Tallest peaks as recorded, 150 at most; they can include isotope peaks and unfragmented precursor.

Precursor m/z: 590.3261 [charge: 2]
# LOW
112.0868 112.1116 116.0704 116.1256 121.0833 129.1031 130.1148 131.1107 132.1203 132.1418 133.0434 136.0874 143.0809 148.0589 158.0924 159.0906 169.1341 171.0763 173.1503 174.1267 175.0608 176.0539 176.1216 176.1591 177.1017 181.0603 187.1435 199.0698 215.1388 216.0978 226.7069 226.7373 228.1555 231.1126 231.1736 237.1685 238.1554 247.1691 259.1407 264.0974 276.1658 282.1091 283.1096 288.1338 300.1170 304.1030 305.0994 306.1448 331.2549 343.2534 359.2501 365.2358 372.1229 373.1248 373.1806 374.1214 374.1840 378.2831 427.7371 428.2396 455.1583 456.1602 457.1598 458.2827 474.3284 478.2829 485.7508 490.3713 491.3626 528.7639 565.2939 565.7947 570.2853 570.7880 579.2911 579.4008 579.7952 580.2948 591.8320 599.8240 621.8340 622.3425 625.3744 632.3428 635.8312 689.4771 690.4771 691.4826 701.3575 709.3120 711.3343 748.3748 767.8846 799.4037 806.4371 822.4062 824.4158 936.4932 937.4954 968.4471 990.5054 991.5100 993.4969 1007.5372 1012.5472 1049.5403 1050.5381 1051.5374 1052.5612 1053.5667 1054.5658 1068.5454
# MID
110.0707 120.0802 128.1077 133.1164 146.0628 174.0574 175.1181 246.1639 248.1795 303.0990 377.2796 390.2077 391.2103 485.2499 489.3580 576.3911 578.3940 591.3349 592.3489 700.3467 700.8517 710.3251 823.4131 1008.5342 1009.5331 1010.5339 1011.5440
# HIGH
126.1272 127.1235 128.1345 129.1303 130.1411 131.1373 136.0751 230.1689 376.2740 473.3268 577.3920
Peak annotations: 376.2740 y1, 489.3580 y2, 576.3911 y3, 689.4771 y4, 174.0574 b1, 303.0990 b2, 359.2501 y1-17, 372.1229 b3-18, 146.0628 a1, 230.1689 intact tag, 126.1272 reporter, 127.1235 reporter, 128.1345 reporter, 129.1303 reporter, 130.1411 reporter, 131.1373 reporter, 132.1418 reporter isotope, 175.0608 b1 isotope, 231.1736 intact tag isotope, 377.2796 y1 isotope, 378.2831 y1 2nd isotope
Suggested sequence: (+42.01)-MESTISLK(+229.16) 0.99
Modifications: acetylation on the N-terminus and a TMT 6/10/11-plex tag on K8
Formula: C48[13C]4H91N10[15N]O17S
Precursor error: -3.7 ppm
Explained intensity: 39%
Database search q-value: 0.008
Protein match: Mitochondrial import receptor subunit TOM7-1 (TOM7-1, Q9ASY8)
Location: 1-8
Protein's organism: Arabidopsis thaliana
Stretches of unproven order: S3-T4

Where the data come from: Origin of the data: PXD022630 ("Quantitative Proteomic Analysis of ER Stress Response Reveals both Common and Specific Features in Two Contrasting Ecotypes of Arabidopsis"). This sample is of Arabidopsis thaliana origin. Sample conditions: material: whole seedlings. Enzyme: trypsin. Instrument: Q Exactive; fragmentation: HCD.